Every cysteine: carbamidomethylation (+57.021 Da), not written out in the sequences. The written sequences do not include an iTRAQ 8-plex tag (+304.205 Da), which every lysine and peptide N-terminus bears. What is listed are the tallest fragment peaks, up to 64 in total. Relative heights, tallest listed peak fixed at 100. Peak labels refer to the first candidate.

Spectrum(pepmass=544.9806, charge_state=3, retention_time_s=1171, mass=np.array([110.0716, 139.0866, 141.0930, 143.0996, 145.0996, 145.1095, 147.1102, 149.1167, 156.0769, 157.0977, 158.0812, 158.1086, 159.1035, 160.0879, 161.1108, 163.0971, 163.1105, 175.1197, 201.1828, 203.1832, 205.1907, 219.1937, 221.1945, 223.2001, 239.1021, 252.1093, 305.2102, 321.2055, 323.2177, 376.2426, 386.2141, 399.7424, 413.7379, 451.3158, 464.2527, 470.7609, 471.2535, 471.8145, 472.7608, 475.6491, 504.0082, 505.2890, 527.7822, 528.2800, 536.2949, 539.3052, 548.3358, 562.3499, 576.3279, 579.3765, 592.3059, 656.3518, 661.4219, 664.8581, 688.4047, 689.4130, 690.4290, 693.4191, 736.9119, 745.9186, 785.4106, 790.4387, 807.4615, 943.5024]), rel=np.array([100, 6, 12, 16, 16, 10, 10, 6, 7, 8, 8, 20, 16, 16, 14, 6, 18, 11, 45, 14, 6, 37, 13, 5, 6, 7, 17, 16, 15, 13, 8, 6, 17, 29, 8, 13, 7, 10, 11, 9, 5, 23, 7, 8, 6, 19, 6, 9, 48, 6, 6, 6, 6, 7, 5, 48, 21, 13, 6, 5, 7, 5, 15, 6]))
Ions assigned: 451.32 is y1 +K, 579.38 is y2 +Q, 693.42 is y3 +N, 807.46 is y4 +N, 472.76 is y5²⁺ +H, 505.29 is b2 +AE, 576.33 is b3 +A, 689.41 is b4 +L, 413.74 is b5²⁺ +H, 470.76 is b6²⁺ +N, 527.78 is b7²⁺ +N, 562.35 is y2-NH3, 790.44 is y4-NH3, 464.25 is y5-NH3²⁺, 548.34 is a3, 661.42 is a4, 539.31 is precursor-NH3³⁺, 252.11 is int HN, 110.07 is imm. H, 305.21 is cleaved tag, 528.28 is b7²⁺ M+1
Top hit: AEALHNNQK [0.99]
Mods: only the fixed ones; Share of listed intensity explained: 46%; Bonds covered: 7 of 8; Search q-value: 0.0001; Precursor neutral mass: 1631.920 Da; Specificity: one end was not made by the enzyme; Order taken from the database: A1-E2

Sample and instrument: Sample from Penaeus vannamei. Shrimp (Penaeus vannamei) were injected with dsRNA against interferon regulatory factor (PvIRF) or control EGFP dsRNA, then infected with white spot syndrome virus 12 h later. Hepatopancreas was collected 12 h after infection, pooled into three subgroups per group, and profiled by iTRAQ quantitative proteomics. Experimental condition: material: hepatopancreas; treatment: white spot syndrome virus infection; time: 12 h post infection. Digestion protease: trypsin. Source instrument: Q Exactive HF.